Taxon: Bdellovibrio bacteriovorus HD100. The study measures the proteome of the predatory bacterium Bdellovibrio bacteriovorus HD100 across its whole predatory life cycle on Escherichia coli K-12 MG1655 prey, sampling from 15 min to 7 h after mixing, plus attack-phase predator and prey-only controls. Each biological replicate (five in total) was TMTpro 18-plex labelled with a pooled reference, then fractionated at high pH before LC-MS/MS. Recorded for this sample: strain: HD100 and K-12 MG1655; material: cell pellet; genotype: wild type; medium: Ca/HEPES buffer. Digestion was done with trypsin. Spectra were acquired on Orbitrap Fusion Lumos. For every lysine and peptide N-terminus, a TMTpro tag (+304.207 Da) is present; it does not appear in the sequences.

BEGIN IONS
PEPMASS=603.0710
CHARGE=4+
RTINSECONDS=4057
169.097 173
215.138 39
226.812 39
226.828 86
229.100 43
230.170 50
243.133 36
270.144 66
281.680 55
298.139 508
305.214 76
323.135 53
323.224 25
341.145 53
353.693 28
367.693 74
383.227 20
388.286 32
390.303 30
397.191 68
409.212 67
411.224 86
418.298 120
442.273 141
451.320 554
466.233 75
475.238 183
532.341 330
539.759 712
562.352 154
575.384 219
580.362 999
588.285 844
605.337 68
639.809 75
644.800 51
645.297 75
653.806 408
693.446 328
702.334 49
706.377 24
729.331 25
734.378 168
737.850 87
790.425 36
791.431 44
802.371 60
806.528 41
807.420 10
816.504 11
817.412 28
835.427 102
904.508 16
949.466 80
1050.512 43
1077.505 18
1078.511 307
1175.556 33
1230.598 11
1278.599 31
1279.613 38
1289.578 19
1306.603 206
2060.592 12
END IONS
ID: HYETNEPMPAELIEK 0.99
Molecular formula: C95[13C]14H171N21[15N]4O33S
Calculated mass: 2408.2543 Da
Precursor error: +0.2 ppm
Share of listed intensity explained: 84%
Backbone bonds with an ion: 14 of 14
From protein: Peptidyl-dipeptidase (dcp, Q6MII6)
Protein's organism: Bdellovibrio bacteriovorus
Ions assigned: y2 (580.362); b7^2 (588.285); b6^2 (539.759); y1 (451.320); int(PAE) (298.139); b8^2 (653.806); y3 (693.446); b6 (1078.511); b8 (1306.603); b5^2 (475.238); int(PA) (169.097); b3 (734.378); y2-H2O (562.352); b1 (442.273); b4 (835.427); b10^2 (737.850); int(PAEL) (411.224); b5 (949.466); tag ion (305.214); b5-H2O^2 (466.233); b8-NH3^2 (645.297); b3^2 (367.693); int(PMPA) (397.191); b2 (605.337); b4-H2O^2 (409.212); b11^2 (802.371); y2-H2O^2 (281.680); int(NEP) (341.145); int(NEP-H2O) (323.135); b8-H2O^2 (644.800); b9^2 (702.334); int(PM) (229.100); a6 (1050.512); y4 (806.528); int(EL-CO) (215.138); int(EL) (243.133); b7 (1175.556); b4-H2O (817.412); b10-NH3^2 (729.331); a3 (706.377); b8-NH3 (1289.578)